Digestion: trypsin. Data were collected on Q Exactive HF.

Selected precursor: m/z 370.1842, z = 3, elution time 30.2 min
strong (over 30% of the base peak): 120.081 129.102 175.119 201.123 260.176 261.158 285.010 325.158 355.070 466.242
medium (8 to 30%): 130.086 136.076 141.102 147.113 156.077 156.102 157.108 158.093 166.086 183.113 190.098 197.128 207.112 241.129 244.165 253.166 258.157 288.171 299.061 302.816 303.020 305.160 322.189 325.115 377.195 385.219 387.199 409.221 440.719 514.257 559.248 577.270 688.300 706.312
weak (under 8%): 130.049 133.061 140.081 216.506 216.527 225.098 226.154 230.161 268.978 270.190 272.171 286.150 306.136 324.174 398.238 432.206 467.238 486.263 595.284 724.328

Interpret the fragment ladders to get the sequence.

The precursor at m/z 370.1842, charge 3+, has a neutral mass of 1107.531 Da.

Reading the y ions from the C-terminus, with water plus a proton (19.018) as the start:
y1 175.119: +156.101 = R
y2 322.189: +147.070 = F
y3 409.221: +87.032 = S
y4 466.242: +57.021 = G
y5 595.284: +129.042 = E
y6 724.328: +129.044 = E
Last y ion to MH+: 384.21 = an unread stretch

So far the sequence reads (384.21 Da)EEGSFR, with masses in place of the unread parts.

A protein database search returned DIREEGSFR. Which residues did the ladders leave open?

The gap of 384.21 is DIR, calculated 384.212.
The whole peptide comes to 1107.531 Da, against 1107.531 measured.

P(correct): 99%
Ion assignments: 120.08 [F immonium], 157.11 [y(1)-H2O], 158.09 [y(1)-NH3], 175.12 [y(1)], 201.12 [a(2)], 305.16 [y(2)-NH3], 322.19 [y(2)], 385.22 [b(3)], 409.22 [y(3)], 432.21 [y(7)-NH3++], 440.72 [y(7)++], 466.24 [y(4)], 577.27 [y(5)-H2O], 595.28 [y(5)], 706.31 [y(6)-H2O], 724.33 [y(6)]